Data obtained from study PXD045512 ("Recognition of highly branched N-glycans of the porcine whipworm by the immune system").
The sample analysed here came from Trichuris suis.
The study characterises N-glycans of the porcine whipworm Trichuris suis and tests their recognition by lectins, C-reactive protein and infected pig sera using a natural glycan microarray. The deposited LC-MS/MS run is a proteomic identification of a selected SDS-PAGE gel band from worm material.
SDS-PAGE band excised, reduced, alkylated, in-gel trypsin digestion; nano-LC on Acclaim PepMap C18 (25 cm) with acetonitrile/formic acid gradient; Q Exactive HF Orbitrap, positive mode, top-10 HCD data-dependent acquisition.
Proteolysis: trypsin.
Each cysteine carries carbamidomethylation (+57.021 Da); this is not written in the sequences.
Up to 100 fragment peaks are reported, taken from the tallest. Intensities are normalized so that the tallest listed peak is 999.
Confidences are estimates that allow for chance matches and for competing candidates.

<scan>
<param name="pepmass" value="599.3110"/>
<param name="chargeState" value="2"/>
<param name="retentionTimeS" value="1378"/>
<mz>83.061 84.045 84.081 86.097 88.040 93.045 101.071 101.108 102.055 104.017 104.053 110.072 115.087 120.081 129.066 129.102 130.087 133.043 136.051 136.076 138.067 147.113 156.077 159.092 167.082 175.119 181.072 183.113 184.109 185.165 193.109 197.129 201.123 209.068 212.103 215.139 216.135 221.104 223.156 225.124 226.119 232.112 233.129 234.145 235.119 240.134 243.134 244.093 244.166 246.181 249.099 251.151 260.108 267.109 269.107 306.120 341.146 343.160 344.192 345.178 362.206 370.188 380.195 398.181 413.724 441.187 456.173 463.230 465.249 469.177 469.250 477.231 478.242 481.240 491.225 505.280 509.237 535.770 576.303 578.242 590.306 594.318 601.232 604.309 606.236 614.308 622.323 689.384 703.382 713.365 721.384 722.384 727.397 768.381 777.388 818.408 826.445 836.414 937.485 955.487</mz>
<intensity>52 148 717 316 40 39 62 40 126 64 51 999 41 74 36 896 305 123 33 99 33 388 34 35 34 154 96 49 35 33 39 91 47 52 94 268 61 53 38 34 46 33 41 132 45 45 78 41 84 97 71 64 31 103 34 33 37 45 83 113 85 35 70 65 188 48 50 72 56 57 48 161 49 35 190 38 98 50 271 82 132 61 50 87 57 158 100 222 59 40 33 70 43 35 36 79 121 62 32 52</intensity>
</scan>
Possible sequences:
1. ELEHLVDQSK 99%
PTMs: none
Share of listed intensity explained: 70%
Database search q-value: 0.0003
Protein's organism: Trichuris suis
Precursor neutral mass: 1196.607 Da
Labelled peaks: 147.11: y1 +K; 234.15: y2 +S; 362.21: y3 +Q; 477.23: y4 +D; 576.30: y5 +V; 689.38: y6 +L; 826.45: y7 +H; 413.72: y7²⁺; 955.49: y8 +E; 478.24: y8²⁺; 243.13: b2 +EL; 509.24: b4 +EH; 622.32: b5 +L; 721.38: b6 +V; 836.41: b7 +D; 129.10: y1-H2O; 130.09: y1-NH3; 216.14: y2-H2O; 344.19: y3-H2O; 345.18: y3-NH3; 937.49: y8-H2O; 225.12: b2-H2O; 491.23: b4-H2O; 604.31: b5-H2O; 703.38: b6-H2O; 818.41: b7-H2O; 102.06: a1; 215.14: a2; 481.24: a4; 590.31: precursor-H2O²⁺; 223.16: internal-HL-CO; 244.09: internal-DQ; 249.10: internal-EH-H2O; 251.15: internal-HL; 267.11: internal-EH; 343.16: internal-VDQ; 380.20: internal-LEH; 465.25: internal-HLVD; 84.05: immonium E-H2O; 84.08: immonium K-NH3; 86.10: immonium L/I; 88.04: immonium D; 101.07: immonium Q; 101.11: immonium K; 110.07: immonium H